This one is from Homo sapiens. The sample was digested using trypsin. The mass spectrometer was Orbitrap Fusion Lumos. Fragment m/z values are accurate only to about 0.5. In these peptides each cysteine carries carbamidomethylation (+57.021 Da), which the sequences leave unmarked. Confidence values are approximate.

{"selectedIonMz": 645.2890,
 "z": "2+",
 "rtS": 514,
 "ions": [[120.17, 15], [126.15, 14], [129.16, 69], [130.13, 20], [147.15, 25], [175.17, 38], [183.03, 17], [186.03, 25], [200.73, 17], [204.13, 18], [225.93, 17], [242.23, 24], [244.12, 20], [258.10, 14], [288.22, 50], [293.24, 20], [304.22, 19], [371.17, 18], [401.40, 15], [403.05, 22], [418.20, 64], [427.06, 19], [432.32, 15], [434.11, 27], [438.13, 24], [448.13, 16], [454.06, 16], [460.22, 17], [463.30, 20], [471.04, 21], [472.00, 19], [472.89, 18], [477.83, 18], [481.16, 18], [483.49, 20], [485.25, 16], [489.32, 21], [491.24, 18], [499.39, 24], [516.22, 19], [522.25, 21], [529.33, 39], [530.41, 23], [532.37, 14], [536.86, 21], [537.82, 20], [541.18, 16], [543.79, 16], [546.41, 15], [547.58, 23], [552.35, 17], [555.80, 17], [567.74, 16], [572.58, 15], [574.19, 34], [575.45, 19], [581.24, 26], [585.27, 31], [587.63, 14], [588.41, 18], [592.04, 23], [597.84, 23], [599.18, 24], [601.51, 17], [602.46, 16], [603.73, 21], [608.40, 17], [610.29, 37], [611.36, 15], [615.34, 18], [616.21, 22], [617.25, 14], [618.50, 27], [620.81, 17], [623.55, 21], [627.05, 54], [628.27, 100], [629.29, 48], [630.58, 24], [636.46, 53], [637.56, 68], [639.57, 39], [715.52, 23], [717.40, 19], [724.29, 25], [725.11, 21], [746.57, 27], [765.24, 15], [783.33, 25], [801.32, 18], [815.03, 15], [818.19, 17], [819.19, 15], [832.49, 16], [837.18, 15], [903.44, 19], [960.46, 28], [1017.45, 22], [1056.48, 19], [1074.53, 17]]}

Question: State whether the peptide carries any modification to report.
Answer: No, none to report.

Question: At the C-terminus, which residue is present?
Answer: Arginine [R].

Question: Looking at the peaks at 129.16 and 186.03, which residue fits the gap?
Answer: The peaks are 56.87 apart, matching glycine (G) with residue mass 57.02.

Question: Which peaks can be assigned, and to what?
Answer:
175.17,y1 +R
432.32,y4 +EGA
489.32,y5 +G
588.41,y6 +V
717.40,y7 +E
832.49,y8 +D
903.44,y9 +A
960.46,y10 +G
1017.45,y11 +G
129.16,b2 +GA
186.03,b3 +G
801.32,b10
783.33,b10-H2O
636.46,precursor-H2O^2

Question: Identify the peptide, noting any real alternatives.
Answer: GAGSGGADEVGEGAR
Certainty: confident, 99%

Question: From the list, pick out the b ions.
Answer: b2, b3 and b10.

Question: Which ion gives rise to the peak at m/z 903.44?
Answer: That peak, m/z 903.44, is y9: the last 9 residues (ADEVGEGAR), charge 1+.

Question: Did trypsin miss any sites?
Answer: No missed cleavages.